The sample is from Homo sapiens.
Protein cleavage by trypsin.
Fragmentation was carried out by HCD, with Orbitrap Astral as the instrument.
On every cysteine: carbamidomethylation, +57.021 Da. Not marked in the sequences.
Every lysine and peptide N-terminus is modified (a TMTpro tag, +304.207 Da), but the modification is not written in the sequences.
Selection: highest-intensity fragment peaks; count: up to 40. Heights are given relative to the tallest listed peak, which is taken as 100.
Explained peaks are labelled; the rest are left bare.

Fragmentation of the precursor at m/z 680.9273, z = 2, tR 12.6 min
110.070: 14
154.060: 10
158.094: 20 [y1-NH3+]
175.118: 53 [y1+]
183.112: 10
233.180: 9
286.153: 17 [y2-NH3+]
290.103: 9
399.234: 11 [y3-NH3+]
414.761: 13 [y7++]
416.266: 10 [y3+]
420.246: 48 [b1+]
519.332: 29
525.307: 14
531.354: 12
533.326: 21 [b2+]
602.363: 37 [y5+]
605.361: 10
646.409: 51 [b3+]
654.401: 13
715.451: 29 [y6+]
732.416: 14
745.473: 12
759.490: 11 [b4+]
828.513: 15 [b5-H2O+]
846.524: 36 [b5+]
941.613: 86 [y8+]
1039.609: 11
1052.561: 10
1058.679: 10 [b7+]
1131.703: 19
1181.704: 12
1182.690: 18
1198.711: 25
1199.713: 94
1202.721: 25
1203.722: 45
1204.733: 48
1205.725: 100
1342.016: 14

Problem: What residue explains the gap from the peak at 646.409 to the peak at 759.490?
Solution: The observed gap, 113.081, agrees with the residue mass of leucine or isoleucine (L/I), 113.084.

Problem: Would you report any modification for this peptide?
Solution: No modifications to list.

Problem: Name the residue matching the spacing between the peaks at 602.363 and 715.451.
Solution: Gap of 113.088 observed, consistent with residue mass 113.084 for leucine or isoleucine (L/I).

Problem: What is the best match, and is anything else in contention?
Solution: DLILSVLQR (0.99)

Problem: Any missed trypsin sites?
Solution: No missed sites.

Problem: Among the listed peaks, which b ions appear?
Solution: b1, b2, b3, b4, b5 and b7.